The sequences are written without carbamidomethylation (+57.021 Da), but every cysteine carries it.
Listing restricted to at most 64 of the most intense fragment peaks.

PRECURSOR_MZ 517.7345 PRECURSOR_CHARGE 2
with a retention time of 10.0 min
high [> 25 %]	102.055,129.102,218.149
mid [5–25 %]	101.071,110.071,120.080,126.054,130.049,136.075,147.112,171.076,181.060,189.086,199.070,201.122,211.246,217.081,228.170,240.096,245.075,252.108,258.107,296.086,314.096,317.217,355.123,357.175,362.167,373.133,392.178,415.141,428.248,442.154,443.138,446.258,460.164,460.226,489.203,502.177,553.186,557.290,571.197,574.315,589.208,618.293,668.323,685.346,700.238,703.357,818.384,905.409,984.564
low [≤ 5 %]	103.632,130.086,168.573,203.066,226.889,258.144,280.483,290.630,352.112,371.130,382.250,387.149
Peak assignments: y2 +KA (218.149) | y3 +V (317.217) | y4 +E (446.258) | y5 +Q (574.315) | y6 +E (703.357) | y7 +D (818.384) | y8 +S (905.409) | b2 +ES (217.081) | b5 +DEQ (589.208) | y2-NH3 (201.122) | y4-H2O (428.248) | y5-NH3 (557.290) | y6-H2O (685.346) | b2-H2O (199.070) | b3-H2O (314.096) | b4-H2O (443.138) | b5-H2O (571.197) | b6-H2O (700.238) | a1 (102.055) | a2 (189.086) | SD internal (203.066) | VK internal (228.170) | EQ-H2O internal (240.096) | DE internal (245.075) | EQ internal (258.107) | DEQ-H2O internal (355.123) | QEV internal (357.175) | DEQ internal (373.133) | EQE internal (387.149) | SDEQ internal (460.164) | DEQE internal (502.177) | imm. Q (101.071)
Sequence: ESDEQEVKA 0.99
Mass error: -1.9 ppm | Share of listed intensity explained: 59% | Backbone bonds with an ion: 7 of 8 | Source protein: HIV Tat-specific factor 1-like (LOC116301984, A0A6P8IJX9) | Location: 194-202 | Order not fixed by the main ion series: K8-A9

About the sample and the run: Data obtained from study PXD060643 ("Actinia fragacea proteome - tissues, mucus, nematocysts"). Organism(s): Actinia fragacea. Sample conditions: extract: SDT buffer protein extract, trypsin digest. The peptides come from proteins digested with trypsin. The fragmentation method was HCD, and the measurements were made on Q Exactive HF.